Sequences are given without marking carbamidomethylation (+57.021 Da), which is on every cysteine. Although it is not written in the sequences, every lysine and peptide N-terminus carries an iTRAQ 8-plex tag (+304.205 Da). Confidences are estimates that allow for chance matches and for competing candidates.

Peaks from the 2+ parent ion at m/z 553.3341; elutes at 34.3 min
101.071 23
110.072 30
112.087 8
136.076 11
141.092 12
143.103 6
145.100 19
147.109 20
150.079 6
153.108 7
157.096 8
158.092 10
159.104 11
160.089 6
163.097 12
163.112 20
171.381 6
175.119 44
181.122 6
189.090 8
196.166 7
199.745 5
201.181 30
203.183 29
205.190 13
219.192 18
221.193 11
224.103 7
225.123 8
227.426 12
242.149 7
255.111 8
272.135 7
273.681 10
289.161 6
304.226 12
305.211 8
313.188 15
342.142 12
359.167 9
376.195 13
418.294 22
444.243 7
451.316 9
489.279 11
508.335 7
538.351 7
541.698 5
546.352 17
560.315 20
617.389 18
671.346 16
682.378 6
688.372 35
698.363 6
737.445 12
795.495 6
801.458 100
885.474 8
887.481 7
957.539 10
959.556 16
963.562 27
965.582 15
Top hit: LQALSNR, probability 0.99
Theoretical neutral mass: 1104.6558 Da; Precursor mass error: -2.0 ppm; Matched intensity: 31%; Backbone bonds with an ion: 6 of 6; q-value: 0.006; Precursor neutral mass: 1104.654 Da
Fragment matches: y(1) (175.119) | y(2) (289.161) | y(3) (376.195) | y(4) (489.279) | y(5) (560.315) | y(6) (688.372) | b(1) (418.294) | b(2) (546.352) | b(3) (617.389) | y(1)-NH3 (158.092) | y(2)-NH3 (272.135) | y(3)-NH3 (359.167) | y(6)-NH3 (671.346) | QAL internal (313.188) | Q immonium (101.071) | R-NH3 immonium (112.087) | cleaved tag (305.211)

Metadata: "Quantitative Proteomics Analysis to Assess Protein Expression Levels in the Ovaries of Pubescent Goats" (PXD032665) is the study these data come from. The specimen is from Capra hircus. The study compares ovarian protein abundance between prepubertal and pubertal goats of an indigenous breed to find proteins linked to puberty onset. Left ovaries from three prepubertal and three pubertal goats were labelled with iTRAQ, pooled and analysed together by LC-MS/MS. The proteins were cleaved with trypsin. Instrument: Q Exactive HF.